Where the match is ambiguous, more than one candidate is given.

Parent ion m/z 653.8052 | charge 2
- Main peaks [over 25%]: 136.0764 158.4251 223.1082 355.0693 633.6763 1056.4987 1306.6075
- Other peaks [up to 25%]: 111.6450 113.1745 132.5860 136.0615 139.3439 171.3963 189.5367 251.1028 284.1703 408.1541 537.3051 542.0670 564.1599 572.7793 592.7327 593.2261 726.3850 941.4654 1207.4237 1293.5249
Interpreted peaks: 284.1703 = y2 | 726.3850 = y6 | 941.4654 = y9 | 1056.4987 = y10 | 251.1028 = b2 | 223.1082 = a2 | 136.0764 = Y immonium
Best candidate: YSDGSANNLTHK
Assignment confidence: probable
Chemical formula: C54H83N17O21
Theoretical neutral mass: 1305.5949 Da
Mass error: +0.7 ppm
Matched intensity: 33%
Protein match: Ribonucleoside-diphosphate reductase 1 subunit alpha (nrdA, P00452)
Protein positions: 531-542
Precursor neutral mass: 1305.596 Da
Residues whose order the peaks leave open: Y1-S2, G4-A6, N7-T10, H11-K12

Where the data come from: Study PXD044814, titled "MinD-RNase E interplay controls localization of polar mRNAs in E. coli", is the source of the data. Source organism: Escherichia coli. The sample: strain: chi1488 (minicell-producing); material: minicells (cell poles); extract: anti-GFP pull-down of MS2-GFP-bound RNA, on-bead tryptic digest. Digested with trypsin. The measurements were made on Q Exactive Plus. The peak lists were processed by MaxQuant, which moves fragments of known charge to their 1+ m/z.